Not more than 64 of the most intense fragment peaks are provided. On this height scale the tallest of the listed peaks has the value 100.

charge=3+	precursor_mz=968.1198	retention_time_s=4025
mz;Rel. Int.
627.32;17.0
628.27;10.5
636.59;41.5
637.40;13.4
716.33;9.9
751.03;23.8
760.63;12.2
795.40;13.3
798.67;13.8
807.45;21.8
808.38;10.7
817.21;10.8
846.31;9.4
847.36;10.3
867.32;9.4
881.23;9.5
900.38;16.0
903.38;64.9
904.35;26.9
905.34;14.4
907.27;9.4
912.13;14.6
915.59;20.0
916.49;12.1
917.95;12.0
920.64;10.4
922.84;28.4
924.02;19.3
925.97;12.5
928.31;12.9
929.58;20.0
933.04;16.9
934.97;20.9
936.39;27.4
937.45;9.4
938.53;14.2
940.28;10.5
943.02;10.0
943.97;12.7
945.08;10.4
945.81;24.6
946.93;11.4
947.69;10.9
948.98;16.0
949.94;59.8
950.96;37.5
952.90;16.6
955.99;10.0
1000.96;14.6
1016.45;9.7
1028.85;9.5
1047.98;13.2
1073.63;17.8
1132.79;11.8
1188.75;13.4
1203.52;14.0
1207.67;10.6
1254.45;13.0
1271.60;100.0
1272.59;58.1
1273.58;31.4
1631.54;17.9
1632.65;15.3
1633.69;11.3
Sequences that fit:
1. EESTSGSSHAVMDISLPTGIGANEEDLR (0.90)
Modified residues: none
Error: +2.7 ppm
Explained intensity: 42%
Stretches of unproven order: E1-M12, D13-I14, S15-L16, P17-T18, A22-R28
Fragment ions:
ion	m/z
y_12++	636.59
b_14++	716.33
b_15-H2O++	751.03
b_16-H2O++	807.45
y_7+	846.31
y_8+	903.38
y_8+ 13C	904.35
b_18++	915.59
b_19-H2O++	934.97
b_19++	943.97
y_19++ or b_20++	1000.96
y_9+	1016.45
b_21++	1028.85
y_10+	1073.63
b_12+	1203.52
y_12+	1271.60
y_12+ 13C	1272.59
b_16+	1631.54
b_16+ 13C	1632.65

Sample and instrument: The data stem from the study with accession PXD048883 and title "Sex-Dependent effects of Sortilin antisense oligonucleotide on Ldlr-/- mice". The sample material stems from Mus musculus. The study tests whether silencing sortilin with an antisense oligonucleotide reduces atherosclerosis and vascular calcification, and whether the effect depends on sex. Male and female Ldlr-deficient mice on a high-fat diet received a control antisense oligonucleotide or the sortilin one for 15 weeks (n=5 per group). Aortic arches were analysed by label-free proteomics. Sample conditions: material: aortic arch; genotype: Ldlr knockout; medium: high-fat diet; time: 15 weeks of treatment; treatment: control antisense oligonucleotide (ASO-CT). The protease here was trypsin. Fragmentation by CID; spectra measured on Orbitrap Fusion Lumos. The fragment scans are low resolution (about ±0.5 m/z).